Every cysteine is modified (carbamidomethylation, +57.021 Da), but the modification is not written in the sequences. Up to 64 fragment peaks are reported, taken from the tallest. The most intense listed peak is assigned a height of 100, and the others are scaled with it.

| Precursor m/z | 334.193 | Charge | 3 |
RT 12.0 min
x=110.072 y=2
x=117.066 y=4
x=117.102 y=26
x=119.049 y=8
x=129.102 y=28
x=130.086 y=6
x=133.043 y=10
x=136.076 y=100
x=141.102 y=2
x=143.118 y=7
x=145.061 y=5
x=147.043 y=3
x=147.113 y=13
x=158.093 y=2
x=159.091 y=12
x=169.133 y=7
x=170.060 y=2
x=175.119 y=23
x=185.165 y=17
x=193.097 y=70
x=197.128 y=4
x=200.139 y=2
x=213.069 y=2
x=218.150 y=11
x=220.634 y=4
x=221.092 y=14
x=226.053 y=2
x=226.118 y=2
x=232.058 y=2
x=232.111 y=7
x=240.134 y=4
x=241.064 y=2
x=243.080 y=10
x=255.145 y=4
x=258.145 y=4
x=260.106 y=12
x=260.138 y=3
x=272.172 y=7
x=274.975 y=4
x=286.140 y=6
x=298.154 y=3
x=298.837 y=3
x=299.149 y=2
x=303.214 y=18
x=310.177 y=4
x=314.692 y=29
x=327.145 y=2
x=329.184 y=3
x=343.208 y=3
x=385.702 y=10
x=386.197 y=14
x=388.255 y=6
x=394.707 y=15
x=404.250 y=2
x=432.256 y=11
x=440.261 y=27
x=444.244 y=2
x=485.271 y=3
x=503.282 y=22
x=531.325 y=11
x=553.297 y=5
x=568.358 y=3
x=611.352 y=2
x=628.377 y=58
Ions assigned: {"y1": 175.119, "y2": 303.214, "y3": 432.256, "y4": 531.325, "y5": 628.377, "y5 2+": 314.692, "y6 2+": 394.707, "y7 2+": 444.244, "y1-NH3": 158.093, "y5-NH3": 611.352, "y6-H2O 2+": 385.702, "y6-NH3 2+": 386.197, "a2": 185.165, "immonium C(cam)": 133.043}
Potential peptides:
  IVCPVEKR [almost certain]
Modified residues: only the fixed ones
Theoretical neutral mass: 999.5535 Da
Matched intensity: 31%
Backbone bonds with an ion: 7 of 7
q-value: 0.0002
Source protein: Complement component C6 (CO6, C0H9G0)
Location: 178-185
Species: Salmo salar
Residues the ladder does not order: none

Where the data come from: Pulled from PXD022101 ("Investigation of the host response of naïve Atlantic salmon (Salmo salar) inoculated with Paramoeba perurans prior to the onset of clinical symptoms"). Sample origin: Salmo salar. Sample conditions: material: blood serum. Cleaved with trypsin. The instrument in this experiment was Q Exactive; ions were fragmented by HCD.